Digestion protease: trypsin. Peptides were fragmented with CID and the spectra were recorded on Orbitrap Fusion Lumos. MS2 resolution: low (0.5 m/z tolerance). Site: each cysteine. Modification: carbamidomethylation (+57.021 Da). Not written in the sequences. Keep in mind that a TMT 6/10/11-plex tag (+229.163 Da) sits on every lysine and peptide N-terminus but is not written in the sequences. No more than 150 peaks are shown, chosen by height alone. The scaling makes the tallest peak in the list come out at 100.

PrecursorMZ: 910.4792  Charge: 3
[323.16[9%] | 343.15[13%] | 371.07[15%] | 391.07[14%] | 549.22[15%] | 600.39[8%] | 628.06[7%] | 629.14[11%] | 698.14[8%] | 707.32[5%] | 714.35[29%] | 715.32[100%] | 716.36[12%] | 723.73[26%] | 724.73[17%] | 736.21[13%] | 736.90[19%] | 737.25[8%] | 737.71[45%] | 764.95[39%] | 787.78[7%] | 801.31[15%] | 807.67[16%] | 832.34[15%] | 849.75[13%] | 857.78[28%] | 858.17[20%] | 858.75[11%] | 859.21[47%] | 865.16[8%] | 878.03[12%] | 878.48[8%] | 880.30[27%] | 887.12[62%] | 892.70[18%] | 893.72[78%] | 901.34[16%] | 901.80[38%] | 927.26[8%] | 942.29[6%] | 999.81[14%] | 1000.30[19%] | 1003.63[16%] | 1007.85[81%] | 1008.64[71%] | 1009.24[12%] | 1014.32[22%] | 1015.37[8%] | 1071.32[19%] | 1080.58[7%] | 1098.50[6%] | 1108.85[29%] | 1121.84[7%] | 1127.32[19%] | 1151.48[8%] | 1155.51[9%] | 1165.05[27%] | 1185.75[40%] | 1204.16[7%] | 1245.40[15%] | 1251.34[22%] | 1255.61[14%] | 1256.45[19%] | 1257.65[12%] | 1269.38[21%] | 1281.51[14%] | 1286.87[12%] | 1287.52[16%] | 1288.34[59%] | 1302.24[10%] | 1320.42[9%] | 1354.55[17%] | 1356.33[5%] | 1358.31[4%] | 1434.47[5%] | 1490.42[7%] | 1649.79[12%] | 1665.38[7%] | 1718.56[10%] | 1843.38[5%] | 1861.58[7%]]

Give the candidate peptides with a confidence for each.
IQQDSGCKVQISPDSGGLPER
Conf.: near certain, 99%

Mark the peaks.
* 715.32 = y7
* 1007.85 = b14^2
* 737.71 = b9^2
* 901.80 = b12^2
* 1108.85 = b17^2
* 714.35 = b4
* 1165.05 = b18^2
* 1014.32 = y10
* 858.17 = b6 or b11^2
* 1127.32 = y11
* 1000.30 = b7-H2O
* 1354.55 = y13
* 801.31 = b5
* 1255.61 = y12
* 343.15 = b1
* 716.36 = y7 M+1
* 927.26 = y9
* 1015.37 = y10 M+1
* 698.14 = y7-NH3

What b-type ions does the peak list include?
b1, b4, b5, b9, b12, b14, b17 and b18.

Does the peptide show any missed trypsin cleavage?
Missed after K8; count 1.

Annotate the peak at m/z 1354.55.
At m/z 1354.55 the ion is y13, which denotes the last 13 residues (VQISPDSGGLPER), charge 1+.